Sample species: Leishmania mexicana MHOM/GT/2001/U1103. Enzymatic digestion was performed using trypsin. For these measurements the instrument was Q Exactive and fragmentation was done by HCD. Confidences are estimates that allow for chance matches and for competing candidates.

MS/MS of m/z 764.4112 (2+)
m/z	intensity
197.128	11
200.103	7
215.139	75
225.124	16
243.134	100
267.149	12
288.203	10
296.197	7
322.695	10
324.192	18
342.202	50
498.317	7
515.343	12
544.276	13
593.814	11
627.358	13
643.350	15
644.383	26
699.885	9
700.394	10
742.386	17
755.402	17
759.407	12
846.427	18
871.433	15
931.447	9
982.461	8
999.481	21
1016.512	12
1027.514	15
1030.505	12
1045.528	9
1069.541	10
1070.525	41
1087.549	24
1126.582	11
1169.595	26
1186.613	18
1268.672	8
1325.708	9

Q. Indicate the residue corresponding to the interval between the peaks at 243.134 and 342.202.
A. The spacing of 99.068 matches valine (V), whose residue mass is 99.068.

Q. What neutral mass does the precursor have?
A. 1526.808 Da, i.e. (m/z − 1.00728) × 2.

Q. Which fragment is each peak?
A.
ion	m/z
y2 +LR	288.203
y4 +AR	515.343
y5 +E	644.383
y6 +D	759.407
y8 +QE	1016.512
y9 +A	1087.549
y9++	544.276
y10 +V	1186.613
y10++	593.814
y11++ +V	643.350
y12++ +L	699.885
b2 +EL	243.134
b3 +V	342.202
y4-NH3	498.317
y5-NH3	627.358
y6-NH3	742.386
y7-NH3	871.433
y8-NH3	999.481
y9-H2O	1069.541
y9-NH3	1070.525
y10-NH3	1169.595
y11-NH3	1268.672
b2-H2O	225.124
b3-H2O	324.192
a2	215.139
p-H2O++	755.402
internal AQ	200.103

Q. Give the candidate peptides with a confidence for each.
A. ELVVAQEDEARLR
Reliability: 99%

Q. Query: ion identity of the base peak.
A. The ion b2 gives the peak at m/z 243.134; it corresponds to the first 2 residues (EL), charge 1+.